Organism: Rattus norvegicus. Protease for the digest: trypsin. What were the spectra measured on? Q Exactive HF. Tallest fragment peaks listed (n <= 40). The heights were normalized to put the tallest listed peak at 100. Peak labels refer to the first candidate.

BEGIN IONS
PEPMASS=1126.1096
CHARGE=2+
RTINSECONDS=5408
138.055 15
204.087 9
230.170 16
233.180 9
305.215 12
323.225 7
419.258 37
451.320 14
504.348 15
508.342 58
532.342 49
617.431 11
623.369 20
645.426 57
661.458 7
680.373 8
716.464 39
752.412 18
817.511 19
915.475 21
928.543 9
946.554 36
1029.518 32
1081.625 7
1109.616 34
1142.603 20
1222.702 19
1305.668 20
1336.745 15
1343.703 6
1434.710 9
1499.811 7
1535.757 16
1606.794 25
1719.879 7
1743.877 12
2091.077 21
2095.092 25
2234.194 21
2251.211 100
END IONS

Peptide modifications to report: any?
Yes, list a TMTpro tag on the N-terminus and a TMTpro tag on K14.

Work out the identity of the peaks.
y1+ +K(+304.21)	451.320
y2+ +G	508.342
y3+ +D	623.369
y4+ +E	752.412
y5+ +Y	915.475
y6+ +N	1029.518
y7+ +L	1142.603
y8+ +Y	1305.668
y9+ +E	1434.710
y10+ +T	1535.757
y11+ +A	1606.794
y12+ +I	1719.879
b1+ +(+304.21)-N	419.258
b2+ +L	532.342
b3+ +I	645.426
b4+ +A	716.464
b5+ +T	817.511
b6+ +E	946.554
b7+ +Y	1109.616
b8+ +L	1222.702
b9+ +N	1336.745
b10+ +Y	1499.811
b12+ +ED	1743.877
b6-H2O+	928.543
a2+	504.348
a3+	617.431
a7+	1081.625
parent+	2251.211
whole tag	305.215

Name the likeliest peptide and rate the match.
(+304.21)-NLIATEYLNYEDGK(+304.21)
Probability correct: 0.99